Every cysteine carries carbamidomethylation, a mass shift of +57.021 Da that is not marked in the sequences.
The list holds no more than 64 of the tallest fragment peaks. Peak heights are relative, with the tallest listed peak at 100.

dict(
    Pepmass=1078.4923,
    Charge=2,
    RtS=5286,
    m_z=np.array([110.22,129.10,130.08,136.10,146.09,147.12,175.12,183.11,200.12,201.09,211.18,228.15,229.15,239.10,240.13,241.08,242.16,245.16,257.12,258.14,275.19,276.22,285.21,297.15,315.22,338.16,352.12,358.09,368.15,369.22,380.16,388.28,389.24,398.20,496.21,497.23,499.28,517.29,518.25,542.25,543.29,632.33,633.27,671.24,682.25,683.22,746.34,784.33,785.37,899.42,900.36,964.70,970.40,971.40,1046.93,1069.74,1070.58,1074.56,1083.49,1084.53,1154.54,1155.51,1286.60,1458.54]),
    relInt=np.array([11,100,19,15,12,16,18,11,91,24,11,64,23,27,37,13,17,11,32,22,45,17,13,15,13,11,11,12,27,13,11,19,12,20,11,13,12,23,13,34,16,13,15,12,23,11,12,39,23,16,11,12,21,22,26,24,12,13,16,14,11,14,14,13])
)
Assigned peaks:
175.12	y1 +R
338.16	y2 +Y
542.25	y4 +GF
671.24	y5 +E
784.33	y6 +L
899.42	y7 +D
970.40	y8 +A
1083.49	y9 +L
1154.54	y10 +A
257.12	b2 +QQ
239.10	b2-H2O
240.13	b2-NH3
368.15	b3-NH3
496.21	b4-H2O
497.23	b4-NH3
682.25	b6-NH3
1069.74	parent-H2O++
136.10	immonium Y
543.29	y4 13C
683.22	b6-NH3 13C
785.37	y6 13C
900.36	y7 13C
Peptide call: QQQENAGDMALADLEGFYR (high, 99%)
Chemical formula: C91H138N26O33S; Calculated monoisotopic mass: 2154.9640 Da; Explained intensity: 34%; Bond coverage: 10 of 18; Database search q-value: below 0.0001

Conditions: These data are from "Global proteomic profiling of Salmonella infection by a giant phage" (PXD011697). Source organism: Salmonella phage SPN3US. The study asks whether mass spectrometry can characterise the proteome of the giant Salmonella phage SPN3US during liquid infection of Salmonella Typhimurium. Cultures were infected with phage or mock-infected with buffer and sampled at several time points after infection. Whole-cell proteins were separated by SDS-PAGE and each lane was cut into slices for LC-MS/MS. Sample conditions: material: cells; medium: M9CA medium with glucose. Protein digestion was performed with trypsin. Instrument | Orbitrap Fusion Lumos. The fragment scans are low resolution (about ±0.5 m/z).